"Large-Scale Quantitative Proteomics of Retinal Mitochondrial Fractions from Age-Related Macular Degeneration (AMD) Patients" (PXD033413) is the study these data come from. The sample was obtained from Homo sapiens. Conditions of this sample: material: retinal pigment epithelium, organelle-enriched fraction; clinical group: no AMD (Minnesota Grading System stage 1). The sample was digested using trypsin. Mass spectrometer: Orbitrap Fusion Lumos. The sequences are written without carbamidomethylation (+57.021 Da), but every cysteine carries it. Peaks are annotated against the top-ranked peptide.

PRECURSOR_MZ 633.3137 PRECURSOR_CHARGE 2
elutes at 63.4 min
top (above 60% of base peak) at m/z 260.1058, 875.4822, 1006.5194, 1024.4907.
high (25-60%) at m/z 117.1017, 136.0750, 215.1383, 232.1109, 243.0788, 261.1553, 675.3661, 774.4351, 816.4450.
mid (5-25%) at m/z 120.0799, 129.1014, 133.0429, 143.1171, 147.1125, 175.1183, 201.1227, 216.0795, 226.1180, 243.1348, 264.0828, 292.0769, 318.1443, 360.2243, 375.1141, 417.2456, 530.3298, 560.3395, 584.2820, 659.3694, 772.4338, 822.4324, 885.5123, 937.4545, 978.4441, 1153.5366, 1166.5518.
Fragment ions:
1006.5194,y9
260.1058,b2
875.4822,y8
261.1553,y2
675.3661,y6
774.4351,y7
232.1109,a2
560.3395,y5
360.2243,y3
1166.5518,y10
129.1014,y1-H2O
264.0828,internal-CM-CO
133.0429,imm(C(cam))
292.0769,internal-CM
147.1125,y1
201.1227,internal-TV
Suggested sequence: VCMTVDSLVNK (near certain, 99%)
Modifications: only the fixed ones; Formula: C52H92N14O18S2; Error: -2.1 ppm; Share of listed intensity explained: 53%
Likely also present: LESDYEILER (2+, m/z 633.81): y1 175.1183, b2 243.1348, y3 417.2456, y4 530.3298, y5 659.3694, y6 822.4324, y7 937.4545, y8 1024.4907, y9 1153.5366